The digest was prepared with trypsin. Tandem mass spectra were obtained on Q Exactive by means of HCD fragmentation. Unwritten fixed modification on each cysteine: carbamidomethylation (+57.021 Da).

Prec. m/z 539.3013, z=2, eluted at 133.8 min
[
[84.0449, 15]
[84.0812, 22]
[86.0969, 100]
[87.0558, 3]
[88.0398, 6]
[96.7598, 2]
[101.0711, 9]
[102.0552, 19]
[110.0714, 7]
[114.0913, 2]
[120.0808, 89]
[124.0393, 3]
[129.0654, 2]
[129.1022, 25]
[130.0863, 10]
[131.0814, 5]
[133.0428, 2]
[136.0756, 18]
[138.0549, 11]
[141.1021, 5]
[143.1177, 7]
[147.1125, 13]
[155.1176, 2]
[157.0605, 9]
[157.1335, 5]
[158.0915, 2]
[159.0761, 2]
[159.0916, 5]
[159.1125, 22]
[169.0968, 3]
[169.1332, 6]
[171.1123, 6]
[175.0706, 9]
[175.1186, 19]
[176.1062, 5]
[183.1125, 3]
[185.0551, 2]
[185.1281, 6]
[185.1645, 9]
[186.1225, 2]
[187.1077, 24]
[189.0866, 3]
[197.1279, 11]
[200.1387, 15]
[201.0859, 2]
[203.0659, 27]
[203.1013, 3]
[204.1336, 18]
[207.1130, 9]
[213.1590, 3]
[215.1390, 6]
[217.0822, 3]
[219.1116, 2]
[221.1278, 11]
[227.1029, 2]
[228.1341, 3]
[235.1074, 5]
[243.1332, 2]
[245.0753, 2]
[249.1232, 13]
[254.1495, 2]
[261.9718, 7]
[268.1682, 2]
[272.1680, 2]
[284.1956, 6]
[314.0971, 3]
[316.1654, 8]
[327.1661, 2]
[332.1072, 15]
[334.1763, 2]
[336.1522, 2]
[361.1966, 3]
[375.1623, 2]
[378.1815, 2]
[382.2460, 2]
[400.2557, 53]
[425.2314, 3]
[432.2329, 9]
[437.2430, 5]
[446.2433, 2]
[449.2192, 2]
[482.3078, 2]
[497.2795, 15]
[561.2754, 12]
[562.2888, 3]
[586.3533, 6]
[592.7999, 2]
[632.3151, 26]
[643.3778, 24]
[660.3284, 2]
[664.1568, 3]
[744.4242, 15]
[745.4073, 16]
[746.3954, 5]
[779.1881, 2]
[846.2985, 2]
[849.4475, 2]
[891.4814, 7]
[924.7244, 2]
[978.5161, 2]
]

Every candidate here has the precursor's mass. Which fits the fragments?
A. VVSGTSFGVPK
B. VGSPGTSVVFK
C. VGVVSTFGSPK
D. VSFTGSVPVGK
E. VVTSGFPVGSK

D
A count of matched b and y ions gives 3 for A, 2 for B, 2 for C, 11 for D and 2 for E.

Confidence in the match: 99%
Fragment annotation: 120.0808 Imm-F; 400.2557 y4; 129.1022 y1-H2O; 643.3778 y7; 187.1077 b2; 159.1125 a2; 84.0812 Imm-K-NH3; 204.1336 y2; 744.4242 y8; 147.1125 y1; 561.2754 b6-H2O; 130.0863 y1-NH3; 316.1654 b3-H2O; 891.4814 y9; 586.3533 y6; 437.2430 y9-H2O++; 169.0968 b2-H2O; 978.5161 y10; 660.3284 b7-H2O; 186.1225 y2-H2O; 254.1495 internal PVG; 446.2433 y9++; 336.1522 internal SFT; 334.1763 b3; 382.2460 y4-H2O